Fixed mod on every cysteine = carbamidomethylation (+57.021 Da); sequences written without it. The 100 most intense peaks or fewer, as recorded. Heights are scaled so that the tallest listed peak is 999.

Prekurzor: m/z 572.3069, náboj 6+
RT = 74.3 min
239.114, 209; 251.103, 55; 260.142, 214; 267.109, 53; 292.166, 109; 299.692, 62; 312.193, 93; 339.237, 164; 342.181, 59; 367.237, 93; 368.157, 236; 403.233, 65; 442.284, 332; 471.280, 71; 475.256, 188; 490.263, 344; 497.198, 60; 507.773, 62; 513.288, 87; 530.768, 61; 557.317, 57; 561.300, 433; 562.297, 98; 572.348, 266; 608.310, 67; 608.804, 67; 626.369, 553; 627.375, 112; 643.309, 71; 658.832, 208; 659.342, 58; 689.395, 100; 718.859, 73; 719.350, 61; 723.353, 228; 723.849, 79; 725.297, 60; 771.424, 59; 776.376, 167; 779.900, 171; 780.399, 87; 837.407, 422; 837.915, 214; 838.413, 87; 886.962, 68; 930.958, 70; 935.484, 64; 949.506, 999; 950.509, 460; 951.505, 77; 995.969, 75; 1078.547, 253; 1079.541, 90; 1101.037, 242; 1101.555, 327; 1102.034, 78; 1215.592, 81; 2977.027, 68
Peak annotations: internal TH (239.114), a3 (260.142), internal HE (267.109), internal YK (292.166), internal IPT (312.193), internal KPI (339.237), internal PLM (342.181), internal ETH (368.157), y3 (403.233), y8^2+ (475.256), y4 (490.263), internal ETHE (497.198), b5 (513.288), y9-H2O^2+ (530.768), y5 (561.300), y10^2+ (608.310), b6 (626.369), b6 M+1 (627.375), internal PLMSVD (643.309), y11^2+ (658.832), y6 (689.395), y12^2+ (723.353), y12^2+ M+1 (723.849), y13^2+ (779.900), y13^2+ M+1 (780.399), y14^2+ (837.407), y14^2+ M+1 (837.915), y14^2+ M+2 (838.413), y15^2+ (886.962), y8 (949.506), y8 M+1 (950.509), y8 M+2 (951.505), y17^2+ (995.969), y9 (1078.547), y9 M+1 (1079.541), y19^2+ (1101.037), y10 (1215.592)
Candidate: GVMKPIPTLYKPLMSVDIETHEPYKASVER
Confidence in the match: secure, 99%
Modified residues: none | Elemental formula: C155H250N38O45S2 | Theoretical neutral mass: 3427.7884 Da | Share of listed intensity explained: 76% | Backbone bonds with an ion: 16 of 29 | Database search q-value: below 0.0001 | Protein's organism: Streptococcus mutans

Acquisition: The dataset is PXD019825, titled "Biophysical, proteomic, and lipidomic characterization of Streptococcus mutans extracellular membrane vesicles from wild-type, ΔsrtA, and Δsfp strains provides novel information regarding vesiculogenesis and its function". Taxon: Streptococcus mutans serotype C. The sample: material: cytoplasmic membrane; medium: Terleckyj defined medium; genotype: srtA deletion. The proteins were cleaved with trypsin. Instrument | Q Exactive HF.